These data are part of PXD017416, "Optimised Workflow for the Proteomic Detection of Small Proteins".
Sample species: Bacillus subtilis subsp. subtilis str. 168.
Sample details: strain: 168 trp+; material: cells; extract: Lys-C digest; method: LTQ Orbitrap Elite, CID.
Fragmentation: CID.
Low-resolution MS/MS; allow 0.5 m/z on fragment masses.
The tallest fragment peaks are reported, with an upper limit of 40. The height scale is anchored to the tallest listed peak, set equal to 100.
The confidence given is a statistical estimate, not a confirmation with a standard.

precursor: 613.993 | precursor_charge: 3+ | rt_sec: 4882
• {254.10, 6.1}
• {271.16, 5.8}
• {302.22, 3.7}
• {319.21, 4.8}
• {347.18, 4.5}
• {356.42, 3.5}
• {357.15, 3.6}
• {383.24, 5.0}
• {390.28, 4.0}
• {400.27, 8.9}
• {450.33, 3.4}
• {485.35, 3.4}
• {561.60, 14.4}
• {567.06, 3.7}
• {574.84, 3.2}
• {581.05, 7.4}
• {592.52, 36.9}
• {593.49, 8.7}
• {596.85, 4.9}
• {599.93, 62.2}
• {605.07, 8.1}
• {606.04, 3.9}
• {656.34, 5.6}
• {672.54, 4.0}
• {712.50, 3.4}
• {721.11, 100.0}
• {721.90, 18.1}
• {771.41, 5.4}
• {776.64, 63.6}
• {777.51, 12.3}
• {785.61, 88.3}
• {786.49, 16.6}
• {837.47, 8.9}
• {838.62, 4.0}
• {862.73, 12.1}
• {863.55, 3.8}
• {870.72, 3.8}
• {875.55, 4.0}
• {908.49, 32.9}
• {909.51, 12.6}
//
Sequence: (+43.01)-VKEPLPEEYVYFRK (confidence 55%); alternatively VK(+43.01)EPLPEEYVYFRK (confidence 35%)
Species: Bacillus subtilis
Neutral mass: 1838.957 Da
Assigned peaks (top candidate): y3 (450.33), y5 (712.50), y6 (875.55), y10++ (672.54), y11++ (721.11), y12++ (785.61), b2 (271.16), b3 (400.27), y12-H2O++ (776.64), b2-NH3 (254.10), b3-NH3 (383.24)